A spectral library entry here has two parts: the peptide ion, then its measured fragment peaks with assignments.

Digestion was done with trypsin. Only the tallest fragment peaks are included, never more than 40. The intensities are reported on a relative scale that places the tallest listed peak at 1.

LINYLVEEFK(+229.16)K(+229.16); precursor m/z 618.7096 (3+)
peak(110.0713, 0.126);
peak(120.0806, 0.101) immonium F;
peak(136.0753, 0.255) immonium Y;
peak(146.0596, 0.051);
peak(185.1642, 0.077);
peak(199.1796, 1.000) a2;
peak(214.5207, 0.222);
peak(227.1746, 0.288) b2;
peak(228.1335, 0.165) int IN;
peak(230.1694, 0.516) intact tag;
peak(233.0910, 0.085);
peak(248.1792, 0.151);
peak(249.1590, 0.068) int YL-CO;
peak(250.1177, 0.430) int NY-CO;
peak(267.2422, 0.059);
peak(277.1543, 0.095) int YL;
peak(278.1127, 0.205) int NY;
peak(341.2167, 0.283) b3;
peak(346.1749, 0.058);
peak(367.2690, 0.093) y2²⁺;
peak(373.1841, 0.049);
peak(374.1693, 0.056);
peak(376.2741, 0.307) y1;
peak(391.1961, 0.318) int INY;
peak(440.8019, 0.248) y3²⁺;
peak(505.3241, 0.218) y4²⁺;
peak(560.8389, 0.057) y5-H2O²⁺;
peak(569.8441, 0.343) y5²⁺;
peak(675.9207, 0.294) y7²⁺;
peak(733.5270, 0.058) y2;
peak(757.4499, 0.083) y8²⁺;
peak(757.9538, 0.145) y8²⁺ M+1;
peak(814.4727, 0.094) y9²⁺;
peak(814.9728, 0.173) y9²⁺ M+1;
peak(880.5955, 0.091) y3;
peak(981.5588, 0.068);
peak(1080.6279, 0.096);
peak(1083.6321, 0.071);
peak(1139.6827, 0.071);
peak(1194.7043, 0.061)
Match confidence: confident

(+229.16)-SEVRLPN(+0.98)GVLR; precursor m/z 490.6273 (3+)
peak(110.0712, 0.131);
peak(112.0870, 0.118) immonium R-NH3;
peak(115.0869, 0.087);
peak(151.0211, 0.071);
peak(158.0920, 0.115) y1-NH3;
peak(160.0424, 0.080);
peak(175.1188, 0.471) y1;
peak(178.0532, 0.175);
peak(188.1597, 0.094);
peak(210.0255, 0.101);
peak(214.6743, 0.147);
peak(230.1699, 1.000) intact tag;
peak(248.1804, 0.166);
peak(271.1761, 0.105) y2-NH3;
peak(280.1655, 0.072) y5²⁺;
peak(317.2027, 0.069) b1;
peak(351.2107, 0.270) b4²⁺;
peak(376.2750, 0.508);
peak(386.2596, 0.073);
peak(392.7409, 0.078);
peak(418.2485, 0.111) a2;
peak(444.2915, 0.555) y4;
peak(446.2436, 0.307) b2;
peak(465.2829, 0.136);
peak(472.3075, 0.069);
peak(473.2910, 0.782);
peak(477.8005, 0.161);
peak(481.7966, 0.089);
peak(512.8194, 0.104) y9²⁺;
peak(513.7906, 0.360) b7²⁺;
peak(542.3018, 0.113) b8²⁺;
peak(545.3137, 0.081) b3;
peak(559.3174, 0.168) y5;
peak(577.8419, 0.123);
peak(655.3877, 0.081);
peak(656.3743, 0.217) y6;
peak(684.3892, 0.218) b4-NH3;
peak(701.4385, 0.082);
peak(797.4701, 0.073) b5-NH3;
peak(824.4872, 0.066)
Match confidence: confident

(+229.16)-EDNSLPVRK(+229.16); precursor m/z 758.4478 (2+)
peak(157.1323, 0.066);
peak(178.0529, 0.257);
peak(188.1593, 0.064);
peak(210.0250, 0.106);
peak(215.3412, 0.105);
peak(230.1696, 0.570) intact tag;
peak(248.1800, 0.087);
peak(331.2172, 0.082) a1;
peak(359.2115, 0.148) b1;
peak(376.2747, 0.358) y1;
peak(474.2385, 0.445) b2;
peak(521.8307, 0.505) y7²⁺;
peak(570.8128, 0.072) b8²⁺;
peak(579.3447, 0.141) y8²⁺;
peak(579.8159, 0.540);
peak(588.2800, 0.095) b3;
peak(647.3174, 0.061) a4;
peak(675.3129, 0.180) b4;
peak(679.8860, 0.092);
peak(685.3962, 0.064);
peak(711.4691, 0.298) y4-NH3;
peak(728.4957, 0.197) y4;
peak(737.4355, 0.058);
peak(741.4236, 0.106);
peak(749.4421, 0.215) precursor-H2O²⁺;
peak(749.9332, 1.000) precursor-NH3²⁺;
peak(760.4017, 0.115) a5;
peak(788.3958, 0.253) b5;
peak(841.5817, 0.068) y5;
peak(928.6088, 0.066) y6;
peak(1025.6246, 0.089) y7-NH3;
peak(1042.6536, 0.279) y7;
peak(1157.6791, 0.125) y8;
peak(1158.6384, 0.091);
peak(1286.7177, 0.059);
peak(1340.7404, 0.067);
peak(1341.7374, 0.156);
peak(1357.7609, 0.214);
peak(1358.7604, 0.477);
peak(1359.7603, 0.494)
Match confidence: confident